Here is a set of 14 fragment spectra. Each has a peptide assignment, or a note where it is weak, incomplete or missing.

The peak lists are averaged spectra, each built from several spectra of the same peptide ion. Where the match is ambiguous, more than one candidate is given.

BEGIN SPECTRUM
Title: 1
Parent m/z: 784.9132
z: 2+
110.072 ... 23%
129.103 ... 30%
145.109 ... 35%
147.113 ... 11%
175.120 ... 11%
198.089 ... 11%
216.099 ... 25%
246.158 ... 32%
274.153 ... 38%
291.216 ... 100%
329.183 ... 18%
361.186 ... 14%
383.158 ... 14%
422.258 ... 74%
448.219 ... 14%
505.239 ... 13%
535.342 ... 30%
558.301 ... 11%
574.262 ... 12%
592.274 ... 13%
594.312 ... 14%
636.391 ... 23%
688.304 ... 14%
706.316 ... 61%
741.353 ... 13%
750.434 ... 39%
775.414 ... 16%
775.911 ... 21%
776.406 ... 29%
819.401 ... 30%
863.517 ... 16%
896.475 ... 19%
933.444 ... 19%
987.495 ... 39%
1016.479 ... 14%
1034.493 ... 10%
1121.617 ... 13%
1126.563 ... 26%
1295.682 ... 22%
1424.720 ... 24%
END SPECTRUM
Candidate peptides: {"[iTRAQ4plex]-ESSGSNINTLMK[iTRAQ4plex]": "99%"}
Modified residues: an iTRAQ 4-plex tag on the N-terminus and an iTRAQ 4-plex tag on K12
Formula: C59[13C]6H113N17[15N]2O23S
Explained intensity: 75%
Bond coverage: 11 of 11
Assignments: 145.109: cleaved tag; 198.089: internal-NT-H2O; 216.099: internal-NT; 246.158: a1; 274.153: b1; 291.216: y1; 329.183: internal-INT; 361.186: b2; 422.258: y2; 448.219: b3; 505.239: b4; 535.342: y3; 574.262: b5-H2O; 592.274: b5; 636.391: y4; 688.304: b6-H2O; 706.316: b6; 750.434: y5; 775.911: parent-H2O^2; 776.406: parent-NH3^2; 819.401: b7; 863.517: y6; 933.444: b8; 1016.479: b9-H2O; 1034.493: b9; 1121.617: y9; 1295.682: y11

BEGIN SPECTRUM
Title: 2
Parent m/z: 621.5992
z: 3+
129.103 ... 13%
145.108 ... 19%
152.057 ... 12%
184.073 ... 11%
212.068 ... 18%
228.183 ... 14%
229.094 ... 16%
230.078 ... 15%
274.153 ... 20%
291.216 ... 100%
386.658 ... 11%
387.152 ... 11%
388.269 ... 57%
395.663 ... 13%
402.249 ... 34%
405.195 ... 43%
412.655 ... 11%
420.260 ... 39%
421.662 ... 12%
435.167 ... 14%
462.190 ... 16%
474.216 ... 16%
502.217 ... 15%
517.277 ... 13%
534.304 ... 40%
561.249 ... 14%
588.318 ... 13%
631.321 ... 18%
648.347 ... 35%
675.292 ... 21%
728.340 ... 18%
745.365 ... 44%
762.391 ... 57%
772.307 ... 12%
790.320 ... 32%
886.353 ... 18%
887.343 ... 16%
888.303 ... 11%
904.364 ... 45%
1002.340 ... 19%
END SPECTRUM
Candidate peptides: {"[iTRAQ4plex]-EMS[Phospho]SNDNVNNNEK[iTRAQ4plex]": "60%", "[iTRAQ4plex]-EMSS[Phospho]NDNVNNNEK[iTRAQ4plex]": "40%"}
Assignments for the leading candidate: 145.108: cleaved tag; 229.094: internal-NN; 230.078: internal-ND; 274.153: b1; 291.216: y1; 402.249: y2-H2O; 405.195: b2; 420.260: y2; 474.216: b3-H3PO4; 517.277: y3-NH3; 534.304: y3; 561.249: b4-H3PO4; 631.321: y4-NH3; 648.347: y4; 675.292: b5-H3PO4; 745.365: y5-NH3; 762.391: y5; 790.320: b6-H3PO4; 888.303: b6; 904.364: b7-H3PO4; 1002.340: b7

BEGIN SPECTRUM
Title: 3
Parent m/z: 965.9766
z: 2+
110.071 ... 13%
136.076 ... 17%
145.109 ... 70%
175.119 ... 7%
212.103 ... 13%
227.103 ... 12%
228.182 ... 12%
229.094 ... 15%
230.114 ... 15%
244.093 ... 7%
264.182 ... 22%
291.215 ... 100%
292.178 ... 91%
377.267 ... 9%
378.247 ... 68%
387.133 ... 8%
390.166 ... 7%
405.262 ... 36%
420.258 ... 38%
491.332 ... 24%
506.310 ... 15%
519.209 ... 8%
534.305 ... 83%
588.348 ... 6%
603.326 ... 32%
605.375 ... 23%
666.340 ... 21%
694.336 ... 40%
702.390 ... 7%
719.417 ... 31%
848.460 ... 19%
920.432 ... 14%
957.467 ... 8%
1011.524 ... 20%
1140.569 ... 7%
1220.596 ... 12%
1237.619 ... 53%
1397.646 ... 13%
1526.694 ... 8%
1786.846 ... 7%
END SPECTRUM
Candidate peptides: {"[iTRAQ4plex]-FIEC[Carbamidomethyl]PEYENNLSK[iTRAQ4plex]": "99%"}
Modified residues: an iTRAQ 4-plex tag on the N-terminus, carbamidomethylation on C4 and an iTRAQ 4-plex tag on K13
Formula: C80[13C]6H131N19[15N]2O27S
Explained intensity: 86%
Bond coverage: 12 of 12
Assignments: 136.076: Imm-Y; 145.109: cleaved tag; 227.103: internal-PE; 229.094: internal-NN; 244.093: internal-EN; 264.182: a1; 291.215: y1; 292.178: b1; 377.267: a2; 378.247: y2; 387.133: internal-EC[Carbamidomethyl]P; 390.166: internal-PEY; 405.262: b2; 491.332: y3; 506.310: a3; 519.209: internal-PEYE; 534.305: b3; 588.348: y4-NH3; 605.375: y4; 666.340: a4; 694.336: b4; 702.390: y5-NH3; 719.417: y5; 848.460: y6; 920.432: b6; 957.467: parent-NH3^2; 1011.524: y7; 1140.569: y8; 1220.596: y9-NH3; 1237.619: y9; 1397.646: y10; 1526.694: y11

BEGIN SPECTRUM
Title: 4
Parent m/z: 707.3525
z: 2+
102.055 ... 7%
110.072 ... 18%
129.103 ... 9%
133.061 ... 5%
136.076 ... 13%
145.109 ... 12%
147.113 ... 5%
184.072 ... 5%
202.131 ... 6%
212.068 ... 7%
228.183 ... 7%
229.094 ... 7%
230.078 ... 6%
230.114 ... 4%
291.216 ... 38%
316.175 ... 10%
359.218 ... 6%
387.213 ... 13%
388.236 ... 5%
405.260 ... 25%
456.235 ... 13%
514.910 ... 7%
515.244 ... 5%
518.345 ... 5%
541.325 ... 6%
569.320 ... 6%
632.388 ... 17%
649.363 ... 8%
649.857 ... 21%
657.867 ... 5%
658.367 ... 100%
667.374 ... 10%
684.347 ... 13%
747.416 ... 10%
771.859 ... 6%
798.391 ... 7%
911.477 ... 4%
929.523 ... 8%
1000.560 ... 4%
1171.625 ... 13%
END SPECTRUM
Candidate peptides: {"[iTRAQ4plex]-GNAS[Phospho]IDNINK[iTRAQ4plex]": "99%"}
Modified residues: an iTRAQ 4-plex tag on the N-terminus, phosphorylation on S4 and an iTRAQ 4-plex tag on K10
Formula: C50[13C]6H97N16[15N]2O22P
Explained intensity: 65%
Bond coverage: 8 of 9
Assignments: 145.109: cleaved tag; 202.131: b1; 230.078: internal-DN; 291.216: y1; 316.175: b2; 359.218: a3; 387.213: b3; 388.236: y2-NH3; 405.260: y2; 456.235: b4-H3PO4; 518.345: y3; 569.320: b5-H3PO4; 632.388: y4; 658.367: parent-H3PO4^2; 684.347: b6-H3PO4; 747.416: y5; 798.391: b7-H3PO4; 911.477: b8-H3PO4; 929.523: y7-H3PO4; 1000.560: y8-H3PO4

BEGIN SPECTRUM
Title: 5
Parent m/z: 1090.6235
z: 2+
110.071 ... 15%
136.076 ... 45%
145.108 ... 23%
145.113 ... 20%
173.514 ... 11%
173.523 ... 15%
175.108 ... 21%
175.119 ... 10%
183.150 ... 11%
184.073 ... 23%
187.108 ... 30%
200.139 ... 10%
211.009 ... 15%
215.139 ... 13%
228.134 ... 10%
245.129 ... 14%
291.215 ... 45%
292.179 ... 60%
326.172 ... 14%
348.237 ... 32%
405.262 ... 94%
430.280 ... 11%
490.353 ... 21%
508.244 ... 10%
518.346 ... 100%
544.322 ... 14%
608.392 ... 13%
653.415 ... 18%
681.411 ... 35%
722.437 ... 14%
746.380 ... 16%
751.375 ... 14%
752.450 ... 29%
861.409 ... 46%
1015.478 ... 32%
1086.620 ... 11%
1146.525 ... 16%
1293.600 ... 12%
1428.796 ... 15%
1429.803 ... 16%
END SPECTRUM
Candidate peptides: {"[iTRAQ4plex]-FIIYAPFVSLYNFLGK[iTRAQ4plex]": "99%"}
Modified residues: an iTRAQ 4-plex tag on the N-terminus and an iTRAQ 4-plex tag on K16
Formula: C105[13C]6H162N20[15N]2O23
Explained intensity: 63%
Bond coverage: 9 of 15
Assignments: 136.076: Imm-Y; 145.108: cleaved tag; 187.108: internal-VS; 245.129: internal-PF; 291.215: y1; 292.179: b1; 348.237: y2; 405.262: b2; 490.353: a3; 518.346: b3; 544.322: internal-PFVSL; 608.392: y4; 653.415: a4; 681.411: b4; 722.437: y5; 752.450: b5; 1428.796: y11; 1429.803: y11+i

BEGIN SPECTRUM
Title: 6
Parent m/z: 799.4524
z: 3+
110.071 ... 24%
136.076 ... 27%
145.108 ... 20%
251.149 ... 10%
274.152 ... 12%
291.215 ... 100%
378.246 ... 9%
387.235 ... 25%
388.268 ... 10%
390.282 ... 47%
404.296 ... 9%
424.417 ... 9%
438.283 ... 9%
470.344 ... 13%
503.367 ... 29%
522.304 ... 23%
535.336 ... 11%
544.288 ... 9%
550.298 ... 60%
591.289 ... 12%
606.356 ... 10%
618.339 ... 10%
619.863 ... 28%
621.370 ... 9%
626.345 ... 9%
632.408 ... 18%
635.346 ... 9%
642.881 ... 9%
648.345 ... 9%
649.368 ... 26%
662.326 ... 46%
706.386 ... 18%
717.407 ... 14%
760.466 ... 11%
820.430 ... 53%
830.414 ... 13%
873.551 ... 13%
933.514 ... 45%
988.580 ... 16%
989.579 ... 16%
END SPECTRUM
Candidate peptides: {"[iTRAQ4plex]-ELYVGNIPQHIDIQEIVK[iTRAQ4plex]": "99%"}
Modified residues: an iTRAQ 4-plex tag on the N-terminus and an iTRAQ 4-plex tag on K18
Formula: C104[13C]6H178N26[15N]2O31
Explained intensity: 77%
Bond coverage: 16 of 17
Assignments: 110.071: Imm-H; 136.076: Imm-Y; 145.108: cleaved tag; 251.149: internal-HI; 274.152: b1; 291.215: y1; 387.235: b2; 390.282: y2; 503.367: y3; 522.304: a3; 550.298: b3; 591.289: internal-PQHID; 619.863: y9^2; 621.370: a4; 632.408: y4; 648.345: b10^2; 649.368: b4; 706.386: b5; 760.466: y5; 820.430: b6; 873.551: y6; 933.514: b7; 988.580: y7; 989.579: y7+i

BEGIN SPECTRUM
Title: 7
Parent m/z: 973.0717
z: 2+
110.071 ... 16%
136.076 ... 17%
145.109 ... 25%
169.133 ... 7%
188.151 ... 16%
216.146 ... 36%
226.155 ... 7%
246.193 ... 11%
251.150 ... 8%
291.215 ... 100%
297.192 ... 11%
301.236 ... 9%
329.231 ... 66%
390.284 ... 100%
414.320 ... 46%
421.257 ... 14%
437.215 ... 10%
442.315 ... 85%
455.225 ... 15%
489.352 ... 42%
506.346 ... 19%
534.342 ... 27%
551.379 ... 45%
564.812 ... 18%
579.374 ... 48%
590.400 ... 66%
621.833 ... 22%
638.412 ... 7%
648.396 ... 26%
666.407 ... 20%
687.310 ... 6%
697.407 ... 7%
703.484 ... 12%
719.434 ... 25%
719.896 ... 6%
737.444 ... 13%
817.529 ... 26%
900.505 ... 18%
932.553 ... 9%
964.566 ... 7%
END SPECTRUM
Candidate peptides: {"[iTRAQ4plex]-ALLHSAYLDNITVVK[iTRAQ4plex]": "99%"}
Modified residues: an iTRAQ 4-plex tag on the N-terminus and an iTRAQ 4-plex tag on K15
Formula: C84[13C]6H149N21[15N]2O24
Explained intensity: 87%
Bond coverage: 14 of 14
Assignments: 110.071: Imm-H; 136.076: Imm-Y; 145.109: cleaved tag; 188.151: a1; 216.146: b1; 251.150: internal-LH; 291.215: y1; 301.236: a2; 329.231: b2; 390.284: y2; 414.320: a3; 442.315: b3; 489.352: y3; 551.379: a4; 564.812: b9^2; 579.374: b4; 590.400: y4; 621.833: b10^2; 638.412: a5; 648.396: b5-H2O; 666.407: b5; 703.484: y5; 719.434: b6-H2O; 719.896: b12-H2O^2; 737.444: b6; 817.529: y6; 900.505: b7; 932.553: y7; 964.566: parent-NH3^2

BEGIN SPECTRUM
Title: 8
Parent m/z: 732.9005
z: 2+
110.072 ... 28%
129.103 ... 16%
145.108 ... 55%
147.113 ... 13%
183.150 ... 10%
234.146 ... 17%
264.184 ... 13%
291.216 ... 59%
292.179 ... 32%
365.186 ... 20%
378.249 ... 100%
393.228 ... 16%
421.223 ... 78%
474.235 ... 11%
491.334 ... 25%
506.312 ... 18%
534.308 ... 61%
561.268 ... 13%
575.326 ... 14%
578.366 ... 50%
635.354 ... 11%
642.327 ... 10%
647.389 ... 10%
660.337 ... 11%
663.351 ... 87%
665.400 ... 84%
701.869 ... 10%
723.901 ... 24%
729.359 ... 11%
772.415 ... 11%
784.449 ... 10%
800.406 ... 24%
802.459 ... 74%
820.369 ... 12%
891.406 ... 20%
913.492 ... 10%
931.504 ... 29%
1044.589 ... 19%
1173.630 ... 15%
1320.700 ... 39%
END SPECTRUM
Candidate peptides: {"[iTRAQ4plex]-FELEHSSISK[iTRAQ4plex]": "99%"}
Modified residues: an iTRAQ 4-plex tag on the N-terminus and an iTRAQ 4-plex tag on K10
Formula: C60[13C]6H105N15[15N]2O20
Explained intensity: 81%
Bond coverage: 9 of 9
Assignments: 110.072: Imm-H; 145.108: cleaved tag; 264.184: a1; 291.216: y1; 292.179: b1; 378.249: y2; 393.228: a2; 421.223: b2; 491.334: y3; 506.312: a3; 534.308: b3; 578.366: y4; 635.354: a4; 647.389: y5-H2O; 663.351: b4; 665.400: y5; 723.901: parent-H2O^2; 772.415: a5; 784.449: y6-H2O; 800.406: b5; 802.459: y6; 913.492: y7-H2O; 931.504: y7; 1044.589: y8; 1173.630: y9

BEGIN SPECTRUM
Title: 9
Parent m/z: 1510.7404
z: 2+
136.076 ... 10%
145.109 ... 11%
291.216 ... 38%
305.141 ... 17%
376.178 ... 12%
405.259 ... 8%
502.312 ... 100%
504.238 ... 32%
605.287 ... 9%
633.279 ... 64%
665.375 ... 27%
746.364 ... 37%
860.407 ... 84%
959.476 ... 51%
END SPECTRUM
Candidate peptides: {"[iTRAQ4plex]-C[Carbamidomethyl]AQELNVPVFNGISVSSDMYYPNK[iTRAQ4plex]": "90%"}
Modified residues: an iTRAQ 4-plex tag on the N-terminus, carbamidomethylation on C1 and an iTRAQ 4-plex tag on K24
Formula: C128[13C]6H206N32[15N]2O41S2
Explained intensity: 100%
Bond coverage: 11 of 23
Source protein: Purine nucleoside phosphorylase (PNP, Q8I3X4)
Protein's organism: Plasmodium falciparum
Assignments: 136.076: Imm-Y; 145.109: cleaved tag; 291.216: y1; 305.141: b1; 376.178: b2; 405.259: y2; 502.312: y3; 504.238: b3; 605.287: a4; 633.279: b4; 665.375: y4; 746.364: b5; 860.407: b6; 959.476: b7

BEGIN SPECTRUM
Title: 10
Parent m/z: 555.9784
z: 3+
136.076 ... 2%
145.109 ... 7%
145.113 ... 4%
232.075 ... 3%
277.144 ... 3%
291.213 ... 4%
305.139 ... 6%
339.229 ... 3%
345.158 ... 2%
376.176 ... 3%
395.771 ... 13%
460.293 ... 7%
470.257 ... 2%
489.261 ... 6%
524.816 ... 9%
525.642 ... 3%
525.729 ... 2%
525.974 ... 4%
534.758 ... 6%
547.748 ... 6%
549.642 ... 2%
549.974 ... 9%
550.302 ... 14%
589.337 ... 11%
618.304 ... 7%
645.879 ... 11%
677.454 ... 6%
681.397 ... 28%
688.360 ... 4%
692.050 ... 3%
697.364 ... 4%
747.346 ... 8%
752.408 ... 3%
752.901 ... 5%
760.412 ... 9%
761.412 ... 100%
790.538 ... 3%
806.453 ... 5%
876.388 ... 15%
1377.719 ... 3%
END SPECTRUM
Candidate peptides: {"[iTRAQ4plex]-C[Carbamidomethyl]AIEEEINK[iTRAQ4plex]K[iTRAQ4plex]": "99%"}
Modified residues: an iTRAQ 4-plex tag on the N-terminus, carbamidomethylation on C1, an iTRAQ 4-plex tag on K9 and an iTRAQ 4-plex tag on K10
Formula: C63[13C]9H124N17[15N]3O22S
Explained intensity: 51%
Bond coverage: 8 of 9
Assignments: 145.109: cleaved tag; 277.144: a1; 291.213: y1; 305.139: b1; 339.229: y3^2; 376.176: b2; 395.771: y4^2; 460.293: y5^2; 489.261: b3; 524.816: y6^2; 549.974: parent-H2O^3; 550.302: parent-NH3^3; 589.337: y7^2; 618.304: b4; 645.879: y8^2; 677.454: y3; 681.397: y9^2; 688.360: b9^2; 747.346: b5; 790.538: y4; 876.388: b6

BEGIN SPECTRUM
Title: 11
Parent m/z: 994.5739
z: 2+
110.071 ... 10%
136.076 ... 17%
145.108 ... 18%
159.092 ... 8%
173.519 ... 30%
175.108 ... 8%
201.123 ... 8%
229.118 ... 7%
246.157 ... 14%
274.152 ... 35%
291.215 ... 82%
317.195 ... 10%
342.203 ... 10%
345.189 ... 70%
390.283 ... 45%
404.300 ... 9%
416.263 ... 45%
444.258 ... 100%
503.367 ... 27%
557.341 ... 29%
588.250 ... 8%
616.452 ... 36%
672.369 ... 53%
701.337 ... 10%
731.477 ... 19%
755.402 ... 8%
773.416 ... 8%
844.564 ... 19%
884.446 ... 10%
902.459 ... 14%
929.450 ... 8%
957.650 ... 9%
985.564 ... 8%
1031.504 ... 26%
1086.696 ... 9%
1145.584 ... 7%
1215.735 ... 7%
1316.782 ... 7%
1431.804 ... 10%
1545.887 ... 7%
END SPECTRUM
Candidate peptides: {"[iTRAQ4plex]-EAVLDTEELLDLLVK[iTRAQ4plex]": "99%"}
Modified residues: an iTRAQ 4-plex tag on the N-terminus and an iTRAQ 4-plex tag on K15
Formula: C84[13C]6H154N18[15N]2O29
Explained intensity: 86%
Bond coverage: 14 of 14
Assignments: 145.108: cleaved tag; 201.123: internal-LD-CO; 229.118: internal-LD; 246.157: a1; 274.152: b1; 291.215: y1; 317.195: a2; 342.203: internal-LLD; 345.189: b2; 390.283: y2; 416.263: a3; 444.258: b3; 503.367: y3; 557.341: b4; 616.452: y4; 672.369: b5; 731.477: y5; 755.402: b6-H2O; 773.416: b6; 844.564: y6; 884.446: b7-H2O; 902.459: b7; 957.650: y7; 985.564: parent-H2O^2; 1031.504: b8; 1086.696: y8; 1215.735: y9; 1316.782: y10; 1431.804: y11

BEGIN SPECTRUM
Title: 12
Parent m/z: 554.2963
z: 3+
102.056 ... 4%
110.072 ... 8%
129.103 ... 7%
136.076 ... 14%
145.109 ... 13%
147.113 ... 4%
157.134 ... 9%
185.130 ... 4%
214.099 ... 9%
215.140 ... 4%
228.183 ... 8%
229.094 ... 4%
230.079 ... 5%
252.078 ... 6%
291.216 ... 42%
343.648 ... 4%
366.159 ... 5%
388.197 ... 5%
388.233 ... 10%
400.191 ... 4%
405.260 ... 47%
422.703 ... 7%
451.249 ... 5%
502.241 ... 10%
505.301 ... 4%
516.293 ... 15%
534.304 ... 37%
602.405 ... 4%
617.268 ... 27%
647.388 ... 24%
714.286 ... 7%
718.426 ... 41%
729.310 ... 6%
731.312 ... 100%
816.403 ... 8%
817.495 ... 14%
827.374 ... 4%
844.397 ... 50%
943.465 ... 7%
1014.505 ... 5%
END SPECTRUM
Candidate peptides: {"[iTRAQ4plex]-ENNDNIVALENK[iTRAQ4plex]": "99%"}
Modified residues: an iTRAQ 4-plex tag on the N-terminus and an iTRAQ 4-plex tag on K12
Formula: C64[13C]6H117N19[15N]2O25
Explained intensity: 83%
Bond coverage: 10 of 11
Assignments: 102.056: Imm-E; 145.109: cleaved tag; 157.134: internal-AL-CO; 185.130: internal-AL; 229.094: internal-NN; 230.079: internal-ND; 291.216: y1; 388.197: b2; 388.233: y2-NH3; 405.260: y2; 502.241: b3; 516.293: y3-H2O; 534.304: y3; 617.268: b4; 647.388: y4; 714.286: b5-NH3; 718.426: y5; 731.312: b5; 816.403: a6; 817.495: y6; 827.374: b6-NH3; 844.397: b6; 943.465: b7; 1014.505: b8

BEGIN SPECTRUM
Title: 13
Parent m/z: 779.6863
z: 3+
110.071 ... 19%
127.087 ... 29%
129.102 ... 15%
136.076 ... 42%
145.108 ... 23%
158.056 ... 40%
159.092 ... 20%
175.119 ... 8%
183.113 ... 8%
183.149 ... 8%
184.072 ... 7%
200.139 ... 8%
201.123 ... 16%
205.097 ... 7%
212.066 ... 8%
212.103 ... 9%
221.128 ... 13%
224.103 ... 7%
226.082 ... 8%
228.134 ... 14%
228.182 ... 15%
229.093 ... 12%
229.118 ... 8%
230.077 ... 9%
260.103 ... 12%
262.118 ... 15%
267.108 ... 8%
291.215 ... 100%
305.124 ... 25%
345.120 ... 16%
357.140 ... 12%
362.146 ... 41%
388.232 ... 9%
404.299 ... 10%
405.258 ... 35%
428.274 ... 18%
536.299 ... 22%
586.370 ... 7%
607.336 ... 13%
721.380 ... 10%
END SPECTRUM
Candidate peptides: {"[iTRAQ4plex]-DLS[Phospho]DY[Phospho]WNQLLEVEHK[iTRAQ4plex]": "60%", "other": "40%"}
Assignments: 110.071: Imm-H; 136.076: Imm-Y; 145.108: cleaved tag; 159.092: Imm-W; 291.215: y1; 428.274: y2

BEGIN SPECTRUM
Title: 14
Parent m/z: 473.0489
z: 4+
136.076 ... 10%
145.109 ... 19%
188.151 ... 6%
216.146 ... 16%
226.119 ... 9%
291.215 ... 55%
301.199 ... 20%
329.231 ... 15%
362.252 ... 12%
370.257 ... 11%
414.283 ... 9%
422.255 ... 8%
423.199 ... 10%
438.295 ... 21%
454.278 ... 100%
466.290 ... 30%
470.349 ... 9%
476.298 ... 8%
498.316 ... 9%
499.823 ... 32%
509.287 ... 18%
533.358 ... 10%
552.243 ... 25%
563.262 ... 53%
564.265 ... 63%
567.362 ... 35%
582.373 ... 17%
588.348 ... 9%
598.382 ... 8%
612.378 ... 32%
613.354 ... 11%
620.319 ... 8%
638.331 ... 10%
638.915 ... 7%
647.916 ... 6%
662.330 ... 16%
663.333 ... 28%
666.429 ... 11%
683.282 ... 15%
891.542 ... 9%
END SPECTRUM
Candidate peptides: {"[iTRAQ4plex]-AIHFIK[iTRAQ4plex]PQVIYK[iTRAQ4plex]": "99%"}
Modified residues: an iTRAQ 4-plex tag on the N-terminus, an iTRAQ 4-plex tag on K6 and an iTRAQ 4-plex tag on K12
Formula: C84[13C]9H149N20[15N]3O18
Explained intensity: 58%
Bond coverage: 10 of 11
Assignments: 136.076: Imm-Y; 145.109: cleaved tag; 188.151: a1; 216.146: b1; 226.119: internal-PQ; 291.215: y1; 329.231: b2; 370.257: internal-K[iTRAQ4plex]P; 438.295: a3; 454.278: y2; 466.290: b3; 498.316: internal-K[iTRAQ4plex]PQ; 499.823: b6^2; 533.358: internal-FIK[iTRAQ4plex]; 567.362: y3; 582.373: y7^2; 612.378: b8^2; 613.354: b4; 638.915: y8^2; 666.429: y4; 891.542: y6

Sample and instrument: Sample from Plasmodium falciparum. Fragmentation | HCD.